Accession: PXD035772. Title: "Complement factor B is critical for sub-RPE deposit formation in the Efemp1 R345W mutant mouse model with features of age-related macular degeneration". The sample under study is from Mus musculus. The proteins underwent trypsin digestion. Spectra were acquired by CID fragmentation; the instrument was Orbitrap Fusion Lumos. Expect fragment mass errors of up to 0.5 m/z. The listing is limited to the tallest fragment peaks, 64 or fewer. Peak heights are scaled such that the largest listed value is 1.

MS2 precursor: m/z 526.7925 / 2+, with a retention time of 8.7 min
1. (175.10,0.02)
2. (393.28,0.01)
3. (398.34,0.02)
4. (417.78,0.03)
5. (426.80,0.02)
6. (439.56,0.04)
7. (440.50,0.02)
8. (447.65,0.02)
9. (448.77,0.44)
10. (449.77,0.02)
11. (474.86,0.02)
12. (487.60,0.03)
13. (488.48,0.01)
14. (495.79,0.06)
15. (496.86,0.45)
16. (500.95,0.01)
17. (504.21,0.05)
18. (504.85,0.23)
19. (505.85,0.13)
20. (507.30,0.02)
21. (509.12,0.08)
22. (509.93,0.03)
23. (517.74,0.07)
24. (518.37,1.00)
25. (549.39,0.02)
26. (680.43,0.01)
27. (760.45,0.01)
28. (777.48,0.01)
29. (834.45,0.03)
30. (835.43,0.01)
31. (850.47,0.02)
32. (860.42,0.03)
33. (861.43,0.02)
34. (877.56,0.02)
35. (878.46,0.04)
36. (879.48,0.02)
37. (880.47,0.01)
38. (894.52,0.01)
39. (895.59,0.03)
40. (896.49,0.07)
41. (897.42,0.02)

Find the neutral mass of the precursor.
1051.570 Da, from (m/z − 1.00728) × 2.

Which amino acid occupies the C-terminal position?
Arginine (R).

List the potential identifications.
  (tmt)-YRGGNTR (prob. 98%)

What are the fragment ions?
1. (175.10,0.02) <y(1)>
2. (393.28,0.01) <?>
3. (398.34,0.02) <?>
4. (417.78,0.03) <?>
5. (426.80,0.02) <?>
6. (439.56,0.04) <?>
7. (440.50,0.02) <?>
8. (447.65,0.02) <?>
9. (448.77,0.44) <?>
10. (449.77,0.02) <?>
11. (474.86,0.02) <?>
12. (487.60,0.03) <?>
13. (488.48,0.01) <?>
14. (495.79,0.06) <?>
15. (496.86,0.45) <?>
16. (500.95,0.01) <?>
17. (504.21,0.05) <y(5)>
18. (504.85,0.23) <?>
19. (505.85,0.13) <?>
20. (507.30,0.02) <?>
21. (509.12,0.08) <?>
22. (509.93,0.03) <?>
23. (517.74,0.07) <p-H2O^2>
24. (518.37,1.00) <?>
25. (549.39,0.02) <b(2)>
26. (680.43,0.01) <?>
27. (760.45,0.01) <?>
28. (777.48,0.01) <?>
29. (834.45,0.03) <?>
30. (835.43,0.01) <?>
31. (850.47,0.02) <?>
32. (860.42,0.03) <b(6)-H2O>
33. (861.43,0.02) <?>
34. (877.56,0.02) <?>
35. (878.46,0.04) <b(6)>
36. (879.48,0.02) <b(6) isotope>
37. (880.47,0.01) <?>
38. (894.52,0.01) <?>
39. (895.59,0.03) <?>
40. (896.49,0.07) <?>
41. (897.42,0.02) <?>